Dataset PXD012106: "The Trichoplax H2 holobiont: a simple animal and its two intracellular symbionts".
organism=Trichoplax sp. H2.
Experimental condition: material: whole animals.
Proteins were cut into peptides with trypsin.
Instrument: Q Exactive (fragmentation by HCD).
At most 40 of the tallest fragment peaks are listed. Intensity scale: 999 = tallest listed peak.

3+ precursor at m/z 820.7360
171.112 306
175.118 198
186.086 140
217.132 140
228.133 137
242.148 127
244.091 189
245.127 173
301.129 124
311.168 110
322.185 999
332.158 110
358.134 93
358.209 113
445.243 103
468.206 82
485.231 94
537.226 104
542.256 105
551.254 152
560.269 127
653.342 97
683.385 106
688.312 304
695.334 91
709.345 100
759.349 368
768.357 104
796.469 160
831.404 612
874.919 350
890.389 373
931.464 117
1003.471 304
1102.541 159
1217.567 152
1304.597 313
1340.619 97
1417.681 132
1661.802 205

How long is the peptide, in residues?
It has 22 residues.

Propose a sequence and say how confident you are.
GIANENLSPFLSDVLMAHNDFR (99%)

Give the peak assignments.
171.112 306 b2
175.118 198 y1
186.086 140 int(AN)
217.132 140 int(PF-CO)
228.133 137 int(NL)
242.148 127 b3
244.091 189 int(NE)
245.127 173 int(PF)
301.129 124 none
311.168 110 none
322.185 999 y2
332.158 110 int(SPF)
358.134 93 int(NEN)
358.209 113 int(PFL)
445.243 103 int(LSPF)
468.206 82 b5-NH3
485.231 94 b5
537.226 104 none
542.256 105 none
551.254 152 y4
560.269 127 int(PFLSD)
653.342 97 none
683.385 106 none
688.312 304 y5
695.334 91 b7-NH3
709.345 100 y12++
759.349 368 y6
768.357 104 none
796.469 160 none
831.404 612 y14++
874.919 350 y15++
890.389 373 y7
931.464 117 y16++
1003.471 304 y8
1102.541 159 y9
1217.567 152 y10
1304.597 313 y11
1340.619 97 none
1417.681 132 y12
1661.802 205 y14

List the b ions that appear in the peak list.
b2, b3 and b5.

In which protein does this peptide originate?
SCP domain-containing protein (TRIADDRAFT_51643, B3RKD7, Trichoplax adhaerens), residues 405 to 426.

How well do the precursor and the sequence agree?
The mass error is -1.7 ppm, as the calculated m/z is 820.7374.